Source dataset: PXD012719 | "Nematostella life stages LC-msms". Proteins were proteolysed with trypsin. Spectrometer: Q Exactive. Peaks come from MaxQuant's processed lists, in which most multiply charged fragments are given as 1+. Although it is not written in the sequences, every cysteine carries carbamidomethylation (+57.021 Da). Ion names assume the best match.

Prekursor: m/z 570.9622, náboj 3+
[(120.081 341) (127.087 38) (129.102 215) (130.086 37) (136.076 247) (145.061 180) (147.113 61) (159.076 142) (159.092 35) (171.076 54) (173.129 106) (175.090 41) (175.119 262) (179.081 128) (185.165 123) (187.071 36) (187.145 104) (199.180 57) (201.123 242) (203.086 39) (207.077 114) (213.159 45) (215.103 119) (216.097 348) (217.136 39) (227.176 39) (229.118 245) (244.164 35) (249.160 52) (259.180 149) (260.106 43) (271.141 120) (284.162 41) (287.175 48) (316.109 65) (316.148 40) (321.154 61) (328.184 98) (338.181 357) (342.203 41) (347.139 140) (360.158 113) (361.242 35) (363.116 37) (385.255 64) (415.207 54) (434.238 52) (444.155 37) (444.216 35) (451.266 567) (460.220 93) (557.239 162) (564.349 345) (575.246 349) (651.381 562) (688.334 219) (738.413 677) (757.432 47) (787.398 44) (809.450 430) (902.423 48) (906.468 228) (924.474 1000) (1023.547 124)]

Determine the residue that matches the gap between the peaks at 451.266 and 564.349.
The gap amounts to 113.083; the matching residue is leucine or isoleucine (L/I) at residue mass 113.084.

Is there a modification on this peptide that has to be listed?
No, there is none to report.

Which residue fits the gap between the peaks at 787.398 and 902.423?
The interval measures 115.025 and matches aspartate (D), residue mass 115.027.

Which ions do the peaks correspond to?
- 924.474: y8
- 738.413: y6
- 451.266: y3
- 651.381: y5
- 809.450: y7
- 338.181: y2
- 575.246: b6
- 216.097: b3
- 564.349: y4
- 175.119: y1
- 136.076: imm Y
- 229.118: int LD
- 201.123: int SL
- 906.468: y8-H2O
- 688.334: b7
- 145.061: b2
- 557.239: b6-H2O
- 159.076: int AS
- 347.139: b4
- 1023.547: y9
- 185.165: int LV-CO
- 215.103: int VD
- 360.158: int MLD
- 173.129: int SL-CO
- 328.184: int DLV
- 460.220: b5
- 321.154: y2-NH3
- 199.180: int LL-CO
- 434.238: y3-NH3
- 902.423: b9
- 213.159: int LV
- 787.398: b8
- 260.106: int GAM
- 342.203: int LDL
- 175.090: int AM-CO
- 227.176: int LL
- 203.086: int AM
- 187.071: int DA

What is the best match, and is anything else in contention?
#1 SGAMLDLVDASSLLYR (0.99)